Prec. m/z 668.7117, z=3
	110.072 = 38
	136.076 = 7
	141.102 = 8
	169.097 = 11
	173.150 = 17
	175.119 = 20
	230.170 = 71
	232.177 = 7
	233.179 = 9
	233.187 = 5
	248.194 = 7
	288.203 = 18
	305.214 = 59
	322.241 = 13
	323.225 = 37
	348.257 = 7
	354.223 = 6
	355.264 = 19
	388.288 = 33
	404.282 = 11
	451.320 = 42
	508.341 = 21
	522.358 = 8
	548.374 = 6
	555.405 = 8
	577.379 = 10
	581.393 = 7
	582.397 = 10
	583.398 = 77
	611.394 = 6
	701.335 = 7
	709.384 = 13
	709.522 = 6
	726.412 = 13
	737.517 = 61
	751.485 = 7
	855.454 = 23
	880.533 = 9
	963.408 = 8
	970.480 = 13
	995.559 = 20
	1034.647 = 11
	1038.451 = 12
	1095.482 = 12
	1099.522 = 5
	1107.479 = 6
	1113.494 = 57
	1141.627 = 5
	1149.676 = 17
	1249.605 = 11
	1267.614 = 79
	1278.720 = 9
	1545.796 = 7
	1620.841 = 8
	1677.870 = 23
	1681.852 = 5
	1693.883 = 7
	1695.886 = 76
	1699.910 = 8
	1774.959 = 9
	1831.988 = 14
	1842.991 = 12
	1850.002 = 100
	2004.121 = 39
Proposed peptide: [+304.2071]-K[+304.2071]PAEDEW[+31.9898]GK[+304.2071], probability 90%
Formula: C71[13C]21H145N15[15N]6O27; Calculated mass: 2003.1145 Da; Intensity explained: 32%; Cleavages seen: 7 of 8; Species: Homo sapiens; Residues the ladder does not order: P2-A3
Fragment ions:
	110.072 = 38 (?)
	136.076 = 7 (?)
	141.102 = 8 (?)
	169.097 = 11 (?)
	173.150 = 17 (?)
	175.119 = 20 (?)
	230.170 = 71 (?)
	232.177 = 7 (?)
	233.179 = 9 (?)
	233.187 = 5 (?)
	248.194 = 7 (?)
	288.203 = 18 (?)
	305.214 = 59 (cleaved tag)
	322.241 = 13 (?)
	323.225 = 37 (?)
	348.257 = 7 (?)
	354.223 = 6 (?)
	355.264 = 19 (?)
	388.288 = 33 (?)
	404.282 = 11 (?)
	451.320 = 42 (y1)
	508.341 = 21 (y2)
	522.358 = 8 (?)
	548.374 = 6 (?)
	555.405 = 8 (?)
	577.379 = 10 (?)
	581.393 = 7 (?)
	582.397 = 10 (?)
	583.398 = 77 (?)
	611.394 = 6 (?)
	701.335 = 7 (?)
	709.384 = 13 (y3-NH3)
	709.522 = 6 (a1)
	726.412 = 13 (y3)
	737.517 = 61 (b1)
	751.485 = 7 (?)
	855.454 = 23 (y4)
	880.533 = 9 (?)
	963.408 = 8 (?)
	970.480 = 13 (y5)
	995.559 = 20 (?)
	1034.647 = 11 (b4)
	1038.451 = 12 (?)
	1095.482 = 12 (?)
	1099.522 = 5 (y6)
	1107.479 = 6 (?)
	1113.494 = 57 (?)
	1141.627 = 5 (?)
	1149.676 = 17 (b5)
	1249.605 = 11 (y8-H2O)
	1267.614 = 79 (y8)
	1278.720 = 9 (b6)
	1545.796 = 7 (?)
	1620.841 = 8 (?)
	1677.870 = 23 (?)
	1681.852 = 5 (?)
	1693.883 = 7 (?)
	1695.886 = 76 (?)
	1699.910 = 8 (?)
	1774.959 = 9 (?)
	1831.988 = 14 (?)
	1842.991 = 12 (?)
	1850.002 = 100 (?)
	2004.121 = 39 (precursor)

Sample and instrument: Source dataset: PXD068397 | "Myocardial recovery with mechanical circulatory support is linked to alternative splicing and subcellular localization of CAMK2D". Source organism: Homo sapiens. Protease for the digest: trypsin. The measurements were made on Q Exactive HF-X. The software merged each recognised isotope cluster into one peak at charge 1.